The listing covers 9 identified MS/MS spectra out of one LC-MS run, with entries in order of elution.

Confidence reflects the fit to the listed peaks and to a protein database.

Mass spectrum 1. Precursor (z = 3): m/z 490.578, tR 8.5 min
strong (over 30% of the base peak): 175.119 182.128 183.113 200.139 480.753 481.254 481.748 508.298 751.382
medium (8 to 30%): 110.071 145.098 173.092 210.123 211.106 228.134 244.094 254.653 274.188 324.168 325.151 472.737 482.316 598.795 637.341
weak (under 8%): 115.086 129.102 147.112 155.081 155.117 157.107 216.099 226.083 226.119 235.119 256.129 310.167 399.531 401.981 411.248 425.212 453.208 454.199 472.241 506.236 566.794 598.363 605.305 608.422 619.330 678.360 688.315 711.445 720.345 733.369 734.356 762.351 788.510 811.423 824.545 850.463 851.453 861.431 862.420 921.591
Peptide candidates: {"ATTPQTQHVSPM(+15.99)R": "90%"}
Theoretical neutral mass: 1468.7093 Da
Observed mass: 1468.712 Da
Order not shown by the fragments: A1-T2, P4-H8, S10-M12
Ions assigned: immonium H 110.071; a2 145.098; b2-H2O 155.081; y1-H2O 157.107; b2 173.092; y1 175.119; b3-H2O 256.129; y10+++ 399.531; y4 506.236; y10-CH4SO++ 566.794; y10++ 598.795; y5 605.305
Apparently also in the isolation window: QVNEPHVR [z=2] - b2 228.134; y2 274.188; y3 411.248; y4 508.298; y5 637.341; y6 751.382

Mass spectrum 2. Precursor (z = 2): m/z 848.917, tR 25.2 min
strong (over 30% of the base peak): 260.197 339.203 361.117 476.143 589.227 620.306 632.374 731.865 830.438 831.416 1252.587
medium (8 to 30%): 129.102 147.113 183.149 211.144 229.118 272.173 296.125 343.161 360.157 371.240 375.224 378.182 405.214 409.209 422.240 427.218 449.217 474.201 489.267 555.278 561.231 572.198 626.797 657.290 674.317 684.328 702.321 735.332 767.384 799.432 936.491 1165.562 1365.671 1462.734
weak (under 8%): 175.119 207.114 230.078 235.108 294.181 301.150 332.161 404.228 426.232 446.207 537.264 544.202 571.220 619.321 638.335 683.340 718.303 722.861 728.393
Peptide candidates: {"YAPISGGDHAEVEVPR": "99%"}
Theoretical neutral mass: 1695.8216 Da
Observed mass: 1695.819 Da
Order not shown by the fragments: G6-D8, E11-E13
Ions assigned: y1 175.119; a2 207.114; internal-GGD 230.078; b2 235.108; y2 272.173; b3 332.161; y3 371.240; y12++ 626.797; y13++ 683.340; y14-H2O++ 722.861; y6 728.393; y14++ 731.865; y15++ 767.384; y7 799.432; y8 936.491; y11 1165.562; y12 1252.587; y13 1365.671; y14 1462.734

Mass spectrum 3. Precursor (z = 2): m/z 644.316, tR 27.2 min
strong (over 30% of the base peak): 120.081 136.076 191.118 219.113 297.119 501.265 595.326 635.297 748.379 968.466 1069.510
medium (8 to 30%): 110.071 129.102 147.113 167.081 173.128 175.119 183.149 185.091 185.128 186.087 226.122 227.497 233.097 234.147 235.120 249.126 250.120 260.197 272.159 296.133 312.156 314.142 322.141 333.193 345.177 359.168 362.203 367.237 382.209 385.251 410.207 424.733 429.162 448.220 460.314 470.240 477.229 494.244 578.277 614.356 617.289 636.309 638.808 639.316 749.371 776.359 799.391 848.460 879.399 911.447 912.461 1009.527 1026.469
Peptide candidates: {"AFTGYLGTDQSK": "99%"}
Theoretical neutral mass: 1286.6143 Da
Observed mass: 1286.617 Da
Order not shown by the fragments: A1-F2
Ions assigned: immonium F 120.081; y1-H2O 129.102; immonium Y 136.076; y1 147.113; a2 191.118; b2 219.113; y2 234.147; internal-LGT 272.159; internal-TGY 322.141; y3-NH3 345.177; b4-H2O 359.168; y3 362.203; y4 477.229; y5 578.277; y6-H2O 617.289; y6 635.297; y7 748.379; y8 911.447; y9 968.466; y10 1069.510

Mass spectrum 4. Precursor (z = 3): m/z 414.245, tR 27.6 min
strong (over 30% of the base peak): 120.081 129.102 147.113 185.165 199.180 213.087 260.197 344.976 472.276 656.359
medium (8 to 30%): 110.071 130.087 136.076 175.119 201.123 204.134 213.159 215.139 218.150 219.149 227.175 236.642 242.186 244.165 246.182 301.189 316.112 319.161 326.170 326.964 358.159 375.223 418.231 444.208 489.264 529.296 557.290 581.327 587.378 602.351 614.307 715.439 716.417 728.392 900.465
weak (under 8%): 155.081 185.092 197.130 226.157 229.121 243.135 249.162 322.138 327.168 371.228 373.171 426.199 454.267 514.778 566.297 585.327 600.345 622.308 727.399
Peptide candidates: {"VLKEDALPDLK": "99%"}
Theoretical neutral mass: 1239.7075 Da
Observed mass: 1239.713 Da
Order not shown by the fragments: V1-L2, E4-D5
Ions assigned: y1-H2O 129.102; y1-NH3 130.087; y1 147.113; a2 185.165; b2 213.159; y4++ 236.642; y2-H2O 242.186; y2 260.197; internal-EDA 316.112; internal-LPD 326.170; internal-LKE 371.228; internal-KED 373.171; y3 375.223; internal-KEDA 444.208; y4-H2O 454.267; y4 472.276; y9++ 514.778; b5 585.327; b6 656.359; y8 900.465

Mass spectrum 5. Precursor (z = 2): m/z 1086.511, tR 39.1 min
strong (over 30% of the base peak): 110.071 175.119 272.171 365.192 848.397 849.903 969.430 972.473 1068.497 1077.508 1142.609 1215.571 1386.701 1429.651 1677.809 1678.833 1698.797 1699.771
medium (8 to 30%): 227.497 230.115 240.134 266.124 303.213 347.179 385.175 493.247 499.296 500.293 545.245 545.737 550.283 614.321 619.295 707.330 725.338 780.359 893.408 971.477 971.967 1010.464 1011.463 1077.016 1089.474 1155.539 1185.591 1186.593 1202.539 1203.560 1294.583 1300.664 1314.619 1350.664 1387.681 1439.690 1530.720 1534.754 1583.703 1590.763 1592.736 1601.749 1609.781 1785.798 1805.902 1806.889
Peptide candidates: {"GSLESPATDVFGYTEEGEKR": "99%"}
Theoretical neutral mass: 2171.0019 Da
Observed mass: 2171.007 Da
Order not shown by the fragments: G1-E4, T14-E18
Ions assigned: y1 175.119; b3-H2O 240.134; y2 303.213; b8-H2O 725.338; y7 848.397; y15++ 849.903; y16++ 893.408; y8 1011.463; y9 1068.497; p-H2O++ 1077.508; y10 1215.571; y11 1314.619; y12 1429.651; y13 1530.720; y14-H2O 1583.703; y14 1601.749; y15 1698.797; y16 1785.798

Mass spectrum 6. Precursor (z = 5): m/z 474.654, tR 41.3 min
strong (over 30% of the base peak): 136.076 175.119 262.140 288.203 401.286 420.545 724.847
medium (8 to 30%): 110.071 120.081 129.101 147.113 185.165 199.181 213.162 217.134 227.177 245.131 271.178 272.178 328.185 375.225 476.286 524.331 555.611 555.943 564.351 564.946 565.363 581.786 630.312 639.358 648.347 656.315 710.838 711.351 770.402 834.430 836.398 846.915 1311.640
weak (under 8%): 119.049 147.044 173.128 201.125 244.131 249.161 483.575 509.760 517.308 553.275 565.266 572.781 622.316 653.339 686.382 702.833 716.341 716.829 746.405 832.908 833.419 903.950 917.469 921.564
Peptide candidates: {"ILQHKDEFNADHPFIYIIR": "90%"}
Theoretical neutral mass: 2368.2328 Da
Observed mass: 2368.234 Da
Order not shown by the fragments: Q3-D11, P13-F14
Ions assigned: immonium H 110.071; immonium F 120.081; immonium Y 136.076; y1 175.119; a2 199.181; internal-PF-CO 217.134; b2 227.177; internal-KD 244.131; internal-PF 245.131; y2-NH3 271.178; y2 288.203; y3 401.286; b12+++ 483.575; y4 564.351; b14+++ 564.946; b11++ 656.315; b12-NH3++ 716.341; b12++ 724.847; b14++ 846.915; y7 921.564; b11 1311.640
Apparently also in the isolation window: YPGSTFMDHVLR [z=3] - y4 524.331; y5 639.358; y6 770.402; y7 917.469

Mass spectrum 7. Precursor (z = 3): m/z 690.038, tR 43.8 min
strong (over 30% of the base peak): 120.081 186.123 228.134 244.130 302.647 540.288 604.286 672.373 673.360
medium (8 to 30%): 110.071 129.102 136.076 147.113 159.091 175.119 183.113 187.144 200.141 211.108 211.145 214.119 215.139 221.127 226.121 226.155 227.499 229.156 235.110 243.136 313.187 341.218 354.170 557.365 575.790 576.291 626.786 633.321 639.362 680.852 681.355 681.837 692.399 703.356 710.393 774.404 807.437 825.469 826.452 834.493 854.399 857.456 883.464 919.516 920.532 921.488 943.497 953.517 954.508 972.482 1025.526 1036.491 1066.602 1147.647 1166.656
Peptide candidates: {"LNLPKPQQIDFAVPANM(+15.99)R": "90%"}
Theoretical neutral mass: 2067.0935 Da
Observed mass: 2067.092 Da
Order not shown by the fragments: L1-N2, P4-I9, F11-A12, P14-M17
Ions assigned: immonium F 120.081; y1 175.119; a2 200.141; b2-NH3 211.108; b2 228.134; y5++ 302.647; b3 341.218; y5-CH4SO 540.288; y5 604.286; y6-CH4SO 639.362; y6 703.356; y7-CH4SO 710.393; y9 1036.491; b10 1147.647

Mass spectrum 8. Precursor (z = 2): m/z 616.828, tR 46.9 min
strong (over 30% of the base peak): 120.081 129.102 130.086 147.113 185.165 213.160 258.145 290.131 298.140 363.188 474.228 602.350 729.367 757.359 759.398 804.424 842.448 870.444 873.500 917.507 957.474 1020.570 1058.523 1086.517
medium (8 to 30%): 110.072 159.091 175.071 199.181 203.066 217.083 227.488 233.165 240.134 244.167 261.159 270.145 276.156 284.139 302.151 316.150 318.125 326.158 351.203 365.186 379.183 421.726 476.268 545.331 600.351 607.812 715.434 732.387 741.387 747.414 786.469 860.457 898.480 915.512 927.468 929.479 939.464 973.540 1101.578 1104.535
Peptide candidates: {"DSLLGEPGLGFK": "99%"}
Theoretical neutral mass: 1231.6449 Da
Observed mass: 1231.641 Da
Order not shown by the fragments: D1-S2, G5-L9, G10-F11
Ions assigned: immonium F 120.081; y1-H2O 129.102; y1-NH3 130.086; y1 147.113; a2 175.071; b2 203.066; b3-H2O 298.140; b3 316.150; y3 351.203; y8 804.424; y9 917.507

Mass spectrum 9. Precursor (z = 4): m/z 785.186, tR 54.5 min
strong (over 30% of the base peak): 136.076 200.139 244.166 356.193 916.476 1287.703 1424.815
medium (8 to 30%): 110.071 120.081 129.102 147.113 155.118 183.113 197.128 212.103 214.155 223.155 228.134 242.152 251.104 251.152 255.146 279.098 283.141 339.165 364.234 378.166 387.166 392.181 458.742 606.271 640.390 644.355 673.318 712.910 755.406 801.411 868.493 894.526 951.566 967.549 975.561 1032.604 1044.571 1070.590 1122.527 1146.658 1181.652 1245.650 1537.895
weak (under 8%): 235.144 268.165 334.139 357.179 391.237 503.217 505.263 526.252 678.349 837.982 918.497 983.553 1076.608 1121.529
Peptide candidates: {"NLQLDYVDLYIIHIPVALKPGEELFPK": "99%"}
Theoretical neutral mass: 3136.7213 Da
Observed mass: 3136.715 Da
Order not shown by the fragments: N1-L2, L4-V7, D8-L9, Y10-I11, P15-L18, P20-L24
Ions assigned: immonium H 110.071; immonium F 120.081; y1-H2O 129.102; immonium Y 136.076; y1 147.113; internal-PV 197.128; a2 200.139; internal-LQ-CO 214.155; internal-IH-CO 223.155; b2 228.134; internal-LQ 242.152; y2 244.166; internal-DY-CO 251.104; internal-IH 251.152; internal-PVA 268.165; internal-DY 279.098; b3-NH3 339.165; b3 356.193; internal-QLD 357.179; internal-IIH 364.234; internal-DYV 378.166; y3 391.237; internal-LDY 392.181; y8++ 458.742; internal-DLYI 505.263; internal-PGEEL 526.252; internal-PGEELF 673.318; y13++ 712.910; y7-H2O 801.411; y15++ 837.982; y16++ 894.526; y8 916.476; y18++ 1032.604; y9 1044.571; y20++ 1146.658; y13 1424.815; y14 1537.895

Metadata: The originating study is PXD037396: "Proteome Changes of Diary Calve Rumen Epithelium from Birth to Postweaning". The material is from Bos taurus. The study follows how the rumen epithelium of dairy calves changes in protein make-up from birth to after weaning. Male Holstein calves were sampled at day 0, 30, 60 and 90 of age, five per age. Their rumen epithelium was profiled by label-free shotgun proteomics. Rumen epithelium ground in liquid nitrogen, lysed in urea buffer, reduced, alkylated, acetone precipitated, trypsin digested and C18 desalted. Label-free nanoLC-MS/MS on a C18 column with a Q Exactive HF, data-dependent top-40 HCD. Sample details: strain: Holstein; material: rumen epithelium. Proteins were proteolysed with trypsin. Precursors were fragmented using HCD; instrument: Q Exactive HF.